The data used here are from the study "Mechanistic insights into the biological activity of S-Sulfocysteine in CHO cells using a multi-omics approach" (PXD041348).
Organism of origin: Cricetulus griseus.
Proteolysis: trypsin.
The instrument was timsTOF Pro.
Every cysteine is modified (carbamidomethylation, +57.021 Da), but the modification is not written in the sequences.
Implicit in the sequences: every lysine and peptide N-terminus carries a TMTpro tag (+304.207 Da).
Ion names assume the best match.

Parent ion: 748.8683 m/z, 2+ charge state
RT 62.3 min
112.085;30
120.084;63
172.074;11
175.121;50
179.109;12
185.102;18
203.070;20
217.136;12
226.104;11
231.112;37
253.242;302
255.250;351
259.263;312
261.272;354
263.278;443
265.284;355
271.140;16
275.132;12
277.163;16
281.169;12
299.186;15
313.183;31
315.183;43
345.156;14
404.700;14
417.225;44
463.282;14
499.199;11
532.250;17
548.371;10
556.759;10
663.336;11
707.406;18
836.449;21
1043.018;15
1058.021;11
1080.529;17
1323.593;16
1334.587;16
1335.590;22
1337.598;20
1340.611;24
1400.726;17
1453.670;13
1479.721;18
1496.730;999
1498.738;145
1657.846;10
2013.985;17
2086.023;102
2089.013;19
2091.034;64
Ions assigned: y1 = 175.121, y3 = 417.225, b2 = 463.282, y4 = 532.250, b4 = 707.406, b5 = 836.449, b7 = 1080.529, parent = 1496.730
Likeliest peptide: ASPFEEDQNR - 90%
Precursor error: -0.5 ppm
Share of listed intensity explained: 28%
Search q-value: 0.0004
Protein match: Pumilio homolog 2 isoform X1 (Pum2, A0A9J7GC90)
Stretches of unproven order: A1-S2, P3-F4, Q8-N9